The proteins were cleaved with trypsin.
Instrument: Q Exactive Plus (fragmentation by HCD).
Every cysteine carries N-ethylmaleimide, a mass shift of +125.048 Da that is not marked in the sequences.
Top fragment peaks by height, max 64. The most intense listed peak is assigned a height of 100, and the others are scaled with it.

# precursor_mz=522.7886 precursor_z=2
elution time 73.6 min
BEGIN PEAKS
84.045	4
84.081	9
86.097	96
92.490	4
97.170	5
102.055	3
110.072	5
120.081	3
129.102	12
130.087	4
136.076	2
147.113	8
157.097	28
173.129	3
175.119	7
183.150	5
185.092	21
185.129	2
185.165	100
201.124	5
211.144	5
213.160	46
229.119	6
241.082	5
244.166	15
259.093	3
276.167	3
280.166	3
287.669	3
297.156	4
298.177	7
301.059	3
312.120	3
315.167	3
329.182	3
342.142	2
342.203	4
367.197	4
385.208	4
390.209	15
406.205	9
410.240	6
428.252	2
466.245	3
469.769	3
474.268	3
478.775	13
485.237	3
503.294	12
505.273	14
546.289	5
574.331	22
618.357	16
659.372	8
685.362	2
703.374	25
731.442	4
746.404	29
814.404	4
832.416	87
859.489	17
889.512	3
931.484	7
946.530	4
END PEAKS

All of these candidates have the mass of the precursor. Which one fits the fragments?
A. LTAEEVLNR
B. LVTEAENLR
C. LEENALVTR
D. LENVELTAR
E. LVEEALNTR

E, namely LVEEALNTR.

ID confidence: 0.99
Fragment annotation: Imm-E-H2O (84.05), Imm-L/I (86.10), Imm-E (102.06), y1 (175.12), AL internal (185.13), a2 (185.17), VE-CO internal (201.12), b2 (213.16), VE internal (229.12), EE-H2O internal (241.08), EE internal (259.09), y2 (276.17), y5++ (287.67), LNT internal (329.18), b3 (342.20), y3 (390.21), y8++ (466.25), y4 (503.29), y5 (574.33), y6-H2O (685.36), y6 (703.37), y7-H2O (814.40), y7 (832.42), y8 (931.48)